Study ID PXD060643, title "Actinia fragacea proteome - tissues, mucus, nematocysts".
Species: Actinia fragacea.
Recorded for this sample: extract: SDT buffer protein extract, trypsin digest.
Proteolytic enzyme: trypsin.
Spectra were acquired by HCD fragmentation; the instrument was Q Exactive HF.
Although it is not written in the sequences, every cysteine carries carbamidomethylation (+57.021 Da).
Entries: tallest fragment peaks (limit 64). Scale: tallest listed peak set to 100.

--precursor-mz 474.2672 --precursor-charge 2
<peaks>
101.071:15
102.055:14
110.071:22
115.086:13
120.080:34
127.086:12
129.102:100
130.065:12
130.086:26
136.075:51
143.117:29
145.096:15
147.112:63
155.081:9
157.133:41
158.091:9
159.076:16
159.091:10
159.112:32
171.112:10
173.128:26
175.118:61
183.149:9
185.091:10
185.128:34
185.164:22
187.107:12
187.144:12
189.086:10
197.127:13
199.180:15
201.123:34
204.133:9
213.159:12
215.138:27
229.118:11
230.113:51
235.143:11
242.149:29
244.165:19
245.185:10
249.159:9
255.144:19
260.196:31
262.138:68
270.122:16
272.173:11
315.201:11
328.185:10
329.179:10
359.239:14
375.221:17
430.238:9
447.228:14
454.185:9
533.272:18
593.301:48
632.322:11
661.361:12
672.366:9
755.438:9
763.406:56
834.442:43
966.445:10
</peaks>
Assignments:
y_1 +R 175.118
y_2 +P 272.173
y_5 +SAY 593.301
y_7 +GI 763.406
y_8 +A 834.442
b_2 +IA 185.128
b_3 +G 242.149
y_1-NH3 158.091
y_2-NH3 255.144
a_2 157.133
internal AGIS 329.179
immonium Y 136.075
Proposed peptide: IAGISAYPR
Assignment confidence: confident, 99%
Modifications: none
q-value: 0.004
Neutral mass: 946.520 Da
Termini: one end was not made by the enzyme